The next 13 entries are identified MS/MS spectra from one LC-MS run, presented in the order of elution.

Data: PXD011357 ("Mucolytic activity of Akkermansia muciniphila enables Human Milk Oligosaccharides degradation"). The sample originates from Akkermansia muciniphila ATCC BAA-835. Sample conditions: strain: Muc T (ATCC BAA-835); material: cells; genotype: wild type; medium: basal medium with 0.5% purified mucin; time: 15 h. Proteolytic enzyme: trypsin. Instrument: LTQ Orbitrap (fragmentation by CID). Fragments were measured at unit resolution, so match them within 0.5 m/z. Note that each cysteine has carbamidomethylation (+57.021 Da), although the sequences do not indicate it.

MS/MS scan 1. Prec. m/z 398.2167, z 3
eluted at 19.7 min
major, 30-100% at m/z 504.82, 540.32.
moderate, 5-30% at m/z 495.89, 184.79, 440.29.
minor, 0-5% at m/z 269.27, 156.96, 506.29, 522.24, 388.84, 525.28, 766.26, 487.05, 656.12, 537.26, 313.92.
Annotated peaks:
269.27  y4++
766.26  y6+ +ND
440.29  y7++ +L
504.82  y8++ +E
540.32  y9++ +A
184.79  b2+ +IA
656.12  b6+
495.89  y8-H2O++
156.96  a2+
Assignment: IAELNDSFRK
Posterior probability: 99%

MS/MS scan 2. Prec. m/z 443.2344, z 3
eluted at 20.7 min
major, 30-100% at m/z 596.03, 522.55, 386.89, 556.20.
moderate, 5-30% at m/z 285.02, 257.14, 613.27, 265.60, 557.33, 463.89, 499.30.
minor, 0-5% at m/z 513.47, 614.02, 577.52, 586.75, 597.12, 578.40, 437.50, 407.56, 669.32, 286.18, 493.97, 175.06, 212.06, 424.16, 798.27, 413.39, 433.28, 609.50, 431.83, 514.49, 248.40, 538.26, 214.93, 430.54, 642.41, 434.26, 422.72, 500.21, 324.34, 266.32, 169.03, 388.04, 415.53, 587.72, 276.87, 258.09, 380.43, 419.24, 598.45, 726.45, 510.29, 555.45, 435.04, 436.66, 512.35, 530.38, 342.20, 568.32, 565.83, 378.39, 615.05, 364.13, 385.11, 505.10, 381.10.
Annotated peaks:
175.06  y1+ +R
386.89  y6++
493.97  y8++ +VD
522.55  y9++ +G
596.03  y10++ +F
285.02  b2+ +HF
556.20  b5+ +GVD
669.32  b6+ +L
798.27  b7+ +E
463.89  b8++ +Q
499.30  b9++ +A
577.52  b10++ +R
257.14  a2+
557.33  b5+ iso1
Assignment: HFGVDLEQARR
Posterior probability: 99%

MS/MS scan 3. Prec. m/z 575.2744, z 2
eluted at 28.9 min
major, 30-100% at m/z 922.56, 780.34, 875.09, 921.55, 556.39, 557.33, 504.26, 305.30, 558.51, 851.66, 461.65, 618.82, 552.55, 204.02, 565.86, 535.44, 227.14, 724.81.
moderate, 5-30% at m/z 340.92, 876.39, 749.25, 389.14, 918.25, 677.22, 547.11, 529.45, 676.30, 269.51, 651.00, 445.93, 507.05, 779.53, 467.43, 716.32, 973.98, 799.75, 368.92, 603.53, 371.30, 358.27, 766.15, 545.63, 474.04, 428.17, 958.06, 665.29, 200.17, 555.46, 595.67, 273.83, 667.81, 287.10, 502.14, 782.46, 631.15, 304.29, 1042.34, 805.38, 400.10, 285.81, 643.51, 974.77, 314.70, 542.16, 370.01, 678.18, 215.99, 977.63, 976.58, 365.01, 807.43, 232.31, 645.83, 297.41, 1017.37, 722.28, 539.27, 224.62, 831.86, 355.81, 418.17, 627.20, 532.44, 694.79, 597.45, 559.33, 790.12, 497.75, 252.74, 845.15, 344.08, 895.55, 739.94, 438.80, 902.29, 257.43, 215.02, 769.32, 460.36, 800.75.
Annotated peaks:
474.04  y4+
716.32  y6+ +LE
876.39  y7+ +C
504.26  y8++ +M
273.83  b3+ +AAM
547.11  b5+ +CL
676.30  b6+ +E
918.25  b8+ +EL
565.86  prec-H2O++
Assignment: AAMCLEELGR
Posterior probability: 90%

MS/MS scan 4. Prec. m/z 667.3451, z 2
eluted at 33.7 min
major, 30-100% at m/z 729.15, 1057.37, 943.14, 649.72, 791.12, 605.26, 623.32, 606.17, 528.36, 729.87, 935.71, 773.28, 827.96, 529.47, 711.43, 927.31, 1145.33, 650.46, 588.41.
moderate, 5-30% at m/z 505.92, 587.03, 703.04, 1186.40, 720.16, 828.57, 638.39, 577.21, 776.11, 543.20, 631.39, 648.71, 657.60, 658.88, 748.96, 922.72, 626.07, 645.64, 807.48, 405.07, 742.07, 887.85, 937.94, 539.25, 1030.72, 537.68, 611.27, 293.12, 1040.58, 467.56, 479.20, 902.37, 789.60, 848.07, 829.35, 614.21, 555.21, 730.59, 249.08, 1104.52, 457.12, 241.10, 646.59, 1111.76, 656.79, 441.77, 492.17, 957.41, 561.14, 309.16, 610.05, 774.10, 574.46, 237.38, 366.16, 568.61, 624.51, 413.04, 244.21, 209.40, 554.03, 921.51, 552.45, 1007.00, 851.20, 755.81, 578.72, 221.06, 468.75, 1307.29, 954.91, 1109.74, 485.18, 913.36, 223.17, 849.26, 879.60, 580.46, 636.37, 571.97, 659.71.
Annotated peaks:
543.20  y4+
614.21  y5+ +A
729.15  y6+ +D
943.14  y8+ +DV
1057.37  y9+ +N
505.92  b4+
605.26  b5+ +V
720.16  b6+ +D
791.12  b7+ +A
773.28  b7-H2O+
249.08  a2+
774.10  b7-H2O+ iso1
Assignment: IYNDVDAPLWK
Posterior probability: 99%

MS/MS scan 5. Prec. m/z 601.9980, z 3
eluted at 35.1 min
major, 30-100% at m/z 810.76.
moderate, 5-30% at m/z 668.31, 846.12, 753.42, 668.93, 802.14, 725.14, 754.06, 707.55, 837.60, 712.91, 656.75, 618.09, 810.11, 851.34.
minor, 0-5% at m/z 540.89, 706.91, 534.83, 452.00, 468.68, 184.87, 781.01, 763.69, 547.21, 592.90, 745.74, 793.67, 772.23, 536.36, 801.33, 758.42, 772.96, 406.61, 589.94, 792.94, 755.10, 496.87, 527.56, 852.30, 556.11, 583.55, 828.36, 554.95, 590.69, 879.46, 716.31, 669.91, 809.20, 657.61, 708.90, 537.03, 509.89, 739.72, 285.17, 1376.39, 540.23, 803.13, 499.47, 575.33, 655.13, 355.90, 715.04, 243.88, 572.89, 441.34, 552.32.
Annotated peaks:
536.36  y9++
618.09  y10++ +Y
668.31  y11++ +T
725.14  y12++ +L
753.42  y13++ +G
810.76  y14++ +N
540.89  y14+++
846.12  y15++ +A
781.01  b14++
707.55  b13-H2O++
Assignment: LANGLTYFIRPNAEPK
Posterior probability: 99%

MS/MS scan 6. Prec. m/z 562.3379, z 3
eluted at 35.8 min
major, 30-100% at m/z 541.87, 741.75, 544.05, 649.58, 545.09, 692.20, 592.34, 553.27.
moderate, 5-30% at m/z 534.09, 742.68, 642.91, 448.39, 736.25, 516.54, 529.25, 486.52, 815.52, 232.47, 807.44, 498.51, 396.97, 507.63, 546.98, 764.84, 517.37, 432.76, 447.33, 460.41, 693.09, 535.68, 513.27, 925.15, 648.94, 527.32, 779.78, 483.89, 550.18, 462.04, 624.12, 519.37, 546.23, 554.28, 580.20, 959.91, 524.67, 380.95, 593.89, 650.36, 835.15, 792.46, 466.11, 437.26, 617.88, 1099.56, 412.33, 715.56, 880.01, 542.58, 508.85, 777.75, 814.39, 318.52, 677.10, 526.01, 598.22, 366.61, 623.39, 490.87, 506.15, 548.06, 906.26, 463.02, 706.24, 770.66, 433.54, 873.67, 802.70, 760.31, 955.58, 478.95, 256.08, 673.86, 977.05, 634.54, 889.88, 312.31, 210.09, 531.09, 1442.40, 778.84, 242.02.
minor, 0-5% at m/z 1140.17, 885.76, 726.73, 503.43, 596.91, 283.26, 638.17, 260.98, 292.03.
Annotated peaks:
516.54  y5+
814.39  y8+ +GLQ
507.63  y10++ +AQ
592.34  y12++ +GL
648.94  y13++ +I
692.20  y14++ +S
741.75  y15++ +V
792.46  y16++ +T
Assignment: TTVSIGLAQGLQAIGKK
Posterior probability: 90%

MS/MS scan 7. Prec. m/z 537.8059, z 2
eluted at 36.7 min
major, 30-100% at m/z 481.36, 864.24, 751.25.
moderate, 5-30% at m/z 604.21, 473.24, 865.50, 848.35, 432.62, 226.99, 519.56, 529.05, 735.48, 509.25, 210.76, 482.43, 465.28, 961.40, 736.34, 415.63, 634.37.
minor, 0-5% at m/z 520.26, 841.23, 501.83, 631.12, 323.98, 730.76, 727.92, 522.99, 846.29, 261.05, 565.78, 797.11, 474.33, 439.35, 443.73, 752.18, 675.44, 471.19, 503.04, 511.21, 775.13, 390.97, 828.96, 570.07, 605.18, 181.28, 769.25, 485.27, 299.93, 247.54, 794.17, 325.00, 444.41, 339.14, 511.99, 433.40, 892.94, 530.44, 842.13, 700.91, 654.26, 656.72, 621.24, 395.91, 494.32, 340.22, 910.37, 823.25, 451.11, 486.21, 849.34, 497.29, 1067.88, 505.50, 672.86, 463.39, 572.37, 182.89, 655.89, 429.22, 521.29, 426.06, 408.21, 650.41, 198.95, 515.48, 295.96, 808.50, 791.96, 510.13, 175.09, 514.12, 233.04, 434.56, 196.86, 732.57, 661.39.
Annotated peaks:
604.21  y5+
751.25  y6+ +F
864.24  y7+ +I
432.62  y7++
961.40  y8+ +P
481.36  y8++
210.76  b2+ +LP
323.98  b3+ +I
471.19  b4+ +F
631.12  b5+ +C
841.23  b7+ +PL
846.29  y7-H2O+
605.18  y5+ iso1
752.18  y6+ iso1
842.13  b7+ iso1
Assignment: LPIFCPLSK
Posterior probability: 99%

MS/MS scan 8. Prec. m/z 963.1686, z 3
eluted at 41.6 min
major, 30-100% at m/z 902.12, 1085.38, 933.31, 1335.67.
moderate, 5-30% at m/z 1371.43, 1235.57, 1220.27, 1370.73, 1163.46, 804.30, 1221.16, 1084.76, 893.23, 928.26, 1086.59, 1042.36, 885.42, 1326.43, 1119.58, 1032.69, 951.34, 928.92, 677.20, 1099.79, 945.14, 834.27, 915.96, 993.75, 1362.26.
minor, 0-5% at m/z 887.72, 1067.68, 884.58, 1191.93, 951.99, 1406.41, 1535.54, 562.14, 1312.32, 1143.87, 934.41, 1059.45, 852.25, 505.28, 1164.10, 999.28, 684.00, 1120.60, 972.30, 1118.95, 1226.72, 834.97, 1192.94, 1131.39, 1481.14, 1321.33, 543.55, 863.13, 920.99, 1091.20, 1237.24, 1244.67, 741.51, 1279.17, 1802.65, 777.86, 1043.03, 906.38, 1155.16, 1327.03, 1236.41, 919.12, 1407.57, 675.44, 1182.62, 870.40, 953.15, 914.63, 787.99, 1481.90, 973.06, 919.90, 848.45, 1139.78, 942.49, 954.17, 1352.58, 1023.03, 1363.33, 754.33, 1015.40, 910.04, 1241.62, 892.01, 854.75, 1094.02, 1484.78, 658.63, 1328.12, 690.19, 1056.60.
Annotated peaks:
505.28  y5+
562.14  y6+ +G
690.19  y7+ +Q
804.30  y8+ +N
933.31  y9+ +E
1119.58  y11+ +SV
1220.27  y12+ +T
1406.41  y14+ +GE
1535.54  y15+ +E
1802.65  y18+ +PGI
902.12  y18++
1237.24  y24++
754.33  b7+
972.30  b9+ +FA
1085.38  b10+ +I
1182.62  b11+ +P
1352.58  b13+ +GI
834.27  b16++ +EGE
885.42  b17++ +T
928.26  b18++ +S
1042.36  b20++ +VE
1163.46  b22++ +NQ
1191.93  b23++ +G
1235.57  b24++ +S
1279.17  b25++ +S
1335.67  b26++ +L
1371.43  b27++ +A
1326.43  b26-H2O++
893.23  y18-H2O++ or y18-NH3++
934.41  y9+ iso1
1120.60  y11+ iso1
1221.16  y12+ iso1
1407.57  y14+ iso1
Assignment: TKANPLEFAIPGIEGETSVENQGSSLAK
Posterior probability: 90%

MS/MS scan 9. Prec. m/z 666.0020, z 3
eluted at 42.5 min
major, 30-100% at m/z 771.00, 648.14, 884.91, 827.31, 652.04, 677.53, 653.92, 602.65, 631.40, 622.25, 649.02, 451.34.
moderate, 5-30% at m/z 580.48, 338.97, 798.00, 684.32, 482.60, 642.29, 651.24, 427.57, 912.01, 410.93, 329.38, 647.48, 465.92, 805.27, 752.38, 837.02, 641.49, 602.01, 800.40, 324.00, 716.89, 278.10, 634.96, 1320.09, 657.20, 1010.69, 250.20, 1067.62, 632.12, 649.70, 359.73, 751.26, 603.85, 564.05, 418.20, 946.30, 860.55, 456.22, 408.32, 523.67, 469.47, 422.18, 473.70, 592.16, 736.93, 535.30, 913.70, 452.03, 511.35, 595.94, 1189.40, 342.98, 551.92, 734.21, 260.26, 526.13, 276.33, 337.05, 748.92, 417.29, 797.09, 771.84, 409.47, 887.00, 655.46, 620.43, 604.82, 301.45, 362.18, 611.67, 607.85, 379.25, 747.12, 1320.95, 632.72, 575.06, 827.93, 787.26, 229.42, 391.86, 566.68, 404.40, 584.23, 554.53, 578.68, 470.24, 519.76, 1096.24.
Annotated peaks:
451.34  y3+ +EFR
580.48  y4+ +E
677.53  y5+ +P
632.12  y10++
771.00  y12++ +MF
827.31  y13++ +I
884.91  y14++ +N
229.42  b2+ +DL
456.22  b4+ +NI
Assignment: DLNIMFSQEKLPEEFR
Posterior probability: 98%

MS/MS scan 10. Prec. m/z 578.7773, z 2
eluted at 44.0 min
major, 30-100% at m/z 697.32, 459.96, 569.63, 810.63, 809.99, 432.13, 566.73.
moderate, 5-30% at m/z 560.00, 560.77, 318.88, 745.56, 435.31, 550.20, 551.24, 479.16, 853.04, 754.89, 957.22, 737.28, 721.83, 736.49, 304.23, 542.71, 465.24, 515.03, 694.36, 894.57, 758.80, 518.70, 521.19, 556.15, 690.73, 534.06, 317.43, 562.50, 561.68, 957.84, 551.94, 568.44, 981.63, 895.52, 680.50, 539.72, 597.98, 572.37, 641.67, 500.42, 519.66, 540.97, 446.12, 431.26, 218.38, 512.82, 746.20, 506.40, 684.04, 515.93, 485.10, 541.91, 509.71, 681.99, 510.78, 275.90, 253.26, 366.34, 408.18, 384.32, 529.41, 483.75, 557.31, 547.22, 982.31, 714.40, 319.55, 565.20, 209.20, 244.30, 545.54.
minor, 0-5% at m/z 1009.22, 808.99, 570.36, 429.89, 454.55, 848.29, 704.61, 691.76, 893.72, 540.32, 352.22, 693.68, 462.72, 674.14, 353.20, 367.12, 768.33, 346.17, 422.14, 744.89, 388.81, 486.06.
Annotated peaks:
304.23  y2+ +ER
435.31  y3+ +M
697.32  y5+ +DF
810.63  y6+ +L
957.22  y7+ +F
479.16  y7++
459.96  b5+
982.31  b9+
565.20  y4-NH3+
569.63  prec-H2O++
Assignment: AGAFLDFMER
Posterior probability: 99%

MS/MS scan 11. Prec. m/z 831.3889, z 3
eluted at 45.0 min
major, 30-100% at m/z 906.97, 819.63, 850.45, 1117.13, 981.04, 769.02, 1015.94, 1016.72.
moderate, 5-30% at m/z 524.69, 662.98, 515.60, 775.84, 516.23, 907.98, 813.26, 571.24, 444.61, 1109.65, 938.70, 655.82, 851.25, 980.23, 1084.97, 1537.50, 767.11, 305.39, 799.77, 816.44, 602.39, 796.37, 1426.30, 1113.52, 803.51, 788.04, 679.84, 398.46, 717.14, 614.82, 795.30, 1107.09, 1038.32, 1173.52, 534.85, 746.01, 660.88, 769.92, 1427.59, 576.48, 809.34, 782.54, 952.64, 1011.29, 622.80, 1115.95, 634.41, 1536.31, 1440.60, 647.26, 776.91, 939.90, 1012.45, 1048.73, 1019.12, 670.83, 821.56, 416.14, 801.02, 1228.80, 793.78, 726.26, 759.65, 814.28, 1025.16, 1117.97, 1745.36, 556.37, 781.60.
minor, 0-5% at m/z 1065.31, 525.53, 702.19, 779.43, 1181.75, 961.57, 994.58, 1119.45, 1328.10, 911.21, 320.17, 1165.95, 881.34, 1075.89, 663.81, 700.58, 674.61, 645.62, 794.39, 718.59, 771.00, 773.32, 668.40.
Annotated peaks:
1048.73  y9+
524.69  y9++
655.82  y11++ +FD
769.02  y13++ +PE
850.45  y14++ +Y
906.97  y15++ +L
1015.94  y17++ +AF
1117.13  y19++ +SD
1025.16  b17++
556.37  y5-NH3+
516.23  b5-NH3+
1427.59  b12-NH3+
1173.52  b20++ or y20-H2O++
Assignment: QMSDAFLYPEFDGFDREVTPK
Posterior probability: 99%

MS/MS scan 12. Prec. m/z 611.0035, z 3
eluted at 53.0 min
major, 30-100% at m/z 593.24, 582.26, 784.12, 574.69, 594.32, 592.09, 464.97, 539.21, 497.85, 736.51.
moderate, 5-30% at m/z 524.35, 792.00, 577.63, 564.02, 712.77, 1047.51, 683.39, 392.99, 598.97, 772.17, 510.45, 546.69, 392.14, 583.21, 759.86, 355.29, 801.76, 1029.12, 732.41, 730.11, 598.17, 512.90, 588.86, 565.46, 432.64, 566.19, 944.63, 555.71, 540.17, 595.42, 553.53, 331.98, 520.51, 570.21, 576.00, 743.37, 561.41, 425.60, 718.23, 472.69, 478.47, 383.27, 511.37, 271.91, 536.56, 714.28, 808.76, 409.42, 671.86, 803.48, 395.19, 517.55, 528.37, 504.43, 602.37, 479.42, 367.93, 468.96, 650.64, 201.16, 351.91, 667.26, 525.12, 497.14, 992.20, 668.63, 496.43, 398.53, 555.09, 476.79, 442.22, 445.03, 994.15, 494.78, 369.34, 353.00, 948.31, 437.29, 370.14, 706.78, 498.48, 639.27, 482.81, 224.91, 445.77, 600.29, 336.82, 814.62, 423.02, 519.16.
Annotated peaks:
667.26  y5+
1047.51  y9+
524.35  y9++
574.69  y10++ +T
801.76  y14++
442.22  b4+
570.21  b5+ +Q
683.39  b6+ +I
497.85  b9++ +TPI
519.16  y4-NH3+
639.27  b12-H2O++
Assignment: TQVLQITPIGLMEMTR
Posterior probability: 90%

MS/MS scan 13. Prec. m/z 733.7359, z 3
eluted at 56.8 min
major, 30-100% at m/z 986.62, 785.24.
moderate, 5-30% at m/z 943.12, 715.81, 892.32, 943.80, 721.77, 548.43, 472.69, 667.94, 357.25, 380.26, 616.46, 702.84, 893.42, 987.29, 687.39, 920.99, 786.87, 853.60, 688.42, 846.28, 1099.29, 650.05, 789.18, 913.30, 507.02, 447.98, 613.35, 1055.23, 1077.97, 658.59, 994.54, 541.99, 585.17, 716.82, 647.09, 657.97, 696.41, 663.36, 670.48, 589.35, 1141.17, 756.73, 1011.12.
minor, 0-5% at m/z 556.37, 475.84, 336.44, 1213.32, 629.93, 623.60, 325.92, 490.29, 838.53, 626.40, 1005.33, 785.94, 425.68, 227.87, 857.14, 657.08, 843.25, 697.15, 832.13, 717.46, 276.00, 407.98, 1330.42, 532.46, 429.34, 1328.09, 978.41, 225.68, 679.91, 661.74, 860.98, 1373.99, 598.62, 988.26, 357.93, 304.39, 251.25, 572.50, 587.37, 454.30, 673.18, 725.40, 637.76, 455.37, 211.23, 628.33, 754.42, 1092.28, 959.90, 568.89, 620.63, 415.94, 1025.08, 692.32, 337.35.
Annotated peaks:
785.24  y15++
892.32  y17++ +TL
943.12  y18++ +T
687.39  b7+
987.29  b9+ +WN
986.62  y19++ or y10+
988.26  b9+ iso1
Assignment: NLSTTLGWNLIHGGLLGSFAK
Posterior probability: 99%